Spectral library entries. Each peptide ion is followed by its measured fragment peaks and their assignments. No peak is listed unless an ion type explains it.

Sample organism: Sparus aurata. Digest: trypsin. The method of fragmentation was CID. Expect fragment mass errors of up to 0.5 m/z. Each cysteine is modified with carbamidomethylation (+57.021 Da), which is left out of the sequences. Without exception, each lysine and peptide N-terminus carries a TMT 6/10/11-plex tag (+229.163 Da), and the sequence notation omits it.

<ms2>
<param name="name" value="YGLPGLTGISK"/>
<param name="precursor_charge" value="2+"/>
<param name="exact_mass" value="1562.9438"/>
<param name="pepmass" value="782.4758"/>
<mz>365.18 376.28 393.32 394.34 450.26 451.34 463.25 464.44 501.57 535.40 563.38 564.42 576.56 633.51 634.59 734.54 735.57 773.74 847.58 904.65 931.52 983.74 984.67 988.42 1001.57 1002.62 1101.50 1102.64 1171.74 1172.73 1188.65 1189.77</mz>
<i>2.1 8.0 6.0 1.8 26.3 5.8 16.8 3.6 2.9 19.8 85.9 18.6 2.5 9.5 2.6 12.8 4.9 22.1 2.8 3.5 6.2 2.5 4.1 3.7 100.0 38.0 7.8 3.9 10.5 5.8 4.3 2.0</i>
<assignment>"a1" "y1" "b1" "b1 isotope" "b2" "b2 isotope" "y2" "y2 isotope" "y8++" "a3" "b3" "b3 isotope" "y3" "y4" "y4 isotope" "y5" "y5 isotope" "p-H2O++" "y6" "y7" "b7" "y8-H2O" "y8-NH3" "b8" "y8" "y8 isotope" "b9" "b9 isotope" "y10" "y10 isotope" "b10" "b10 isotope"</assignment>
</ms2>
Est. probability: 0.99

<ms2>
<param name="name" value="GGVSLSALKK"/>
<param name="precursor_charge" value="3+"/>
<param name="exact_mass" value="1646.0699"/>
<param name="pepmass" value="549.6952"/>
<mz>376.29 377.39 423.79 443.39 459.58 502.89 530.38 544.01 603.16 636.69 730.51 731.68 733.74 734.71 801.58 1004.73</mz>
<i>47.0 7.4 33.1 18.4 33.6 22.0 27.6 100.0 50.9 84.4 23.0 10.2 14.0 5.6 16.6 6.1</i>
<assignment>"y1" "y1 isotope" "y3++" "b3" "y4++" "y5++" "b4" "p-H2O+++" "y7++" "b9++" "b6" "b6 isotope" "y2" "y2 isotope" "b7" "y5"</assignment>
</ms2>
Est. probability: 0.99

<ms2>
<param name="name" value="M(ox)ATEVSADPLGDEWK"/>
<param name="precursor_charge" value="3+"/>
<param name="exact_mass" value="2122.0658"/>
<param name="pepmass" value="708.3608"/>
<mz>376.37 537.43 562.54 594.84 630.58 660.39 661.51 691.72 777.38 781.32 829.67 863.50 874.33 935.69 1050.55 1073.69</mz>
<i>56.5 22.8 22.1 5.1 23.6 23.4 7.2 98.5 16.9 47.2 11.1 11.3 100.0 8.5 23.7 14.6</i>
<assignment>"y1" "y7++" "y2" "y8++" "y9++" "b4-H2O" "b4-H2O isotope" "y3" "b5" "b13++" "y13-H2O++" "y5" "y14++ or b14++" "b7" "b8" "y7"</assignment>
</ms2>
Est. probability: 0.99

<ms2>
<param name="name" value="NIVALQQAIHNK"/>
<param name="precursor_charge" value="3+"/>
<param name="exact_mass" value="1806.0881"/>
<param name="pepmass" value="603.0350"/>
<mz>314.43 370.84 376.37 406.26 434.87 457.38 490.29 498.78 534.32 556.28 557.47 590.98 626.63 627.43 659.31 716.40 740.44 868.55 869.49 996.63 1067.61 1180.70</mz>
<i>40.2 23.8 22.7 6.5 5.6 5.7 60.1 22.6 57.2 12.5 4.6 9.4 11.1 100.0 27.4 19.4 41.8 13.2 4.6 4.6 9.9 17.6</i>
<assignment>"y3++ or b4++" "y4++ or b5++" "y1" "y5++" "b6++" "b2" "y2" "b7++" "y7++ or b8++" "b3" "b3 isotope" "y8++ or b9++" "y9++" "b4 or y3" "b10++" "b11++" "y4 or b5" "b6" "b6 isotope" "b7" "y7 or b8" "y8 or b9"</assignment>
</ms2>
Est. probability: 0.99

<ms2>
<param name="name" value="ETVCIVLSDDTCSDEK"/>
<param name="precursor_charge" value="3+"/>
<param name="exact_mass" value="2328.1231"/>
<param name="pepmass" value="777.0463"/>
<mz>376.31 377.35 484.84 505.47 559.32 566.17 590.93 620.33 634.42 643.40 689.49 699.70 707.45 708.53 731.81 771.10 802.90 811.91 832.51 833.45 855.34 867.34 912.94 931.52 932.56 968.35 969.20 977.57 1044.54 1045.55 1198.50 1246.48 1267.54</mz>
<i>78.1 10.5 11.0 21.9 32.3 24.1 8.8 14.9 16.9 17.2 12.3 16.9 35.5 9.0 58.0 30.2 52.8 27.5 27.2 7.9 17.4 27.1 19.4 47.6 14.6 27.3 12.9 100.0 44.5 20.1 9.1 8.3 10.7</i>
<assignment>"y1" "y1 isotope" "y6++" "y2" "b3" "b8++" "y8-H2O++" "y3" "y9-H2O++" "y9++" "y4-H2O" "y10++" "y4" "y4 isotope" "b11++" "p-H2O+++" "b12-H2O++" "b12++" "b5" "b5 isotope" "b13++" "y5" "b14++" "b6" "b6 isotope" "y6" "y6 isotope" "b15++" "b7" "b7 isotope" "y8" "b9" "y9-H2O"</assignment>
</ms2>
Est. probability: 0.99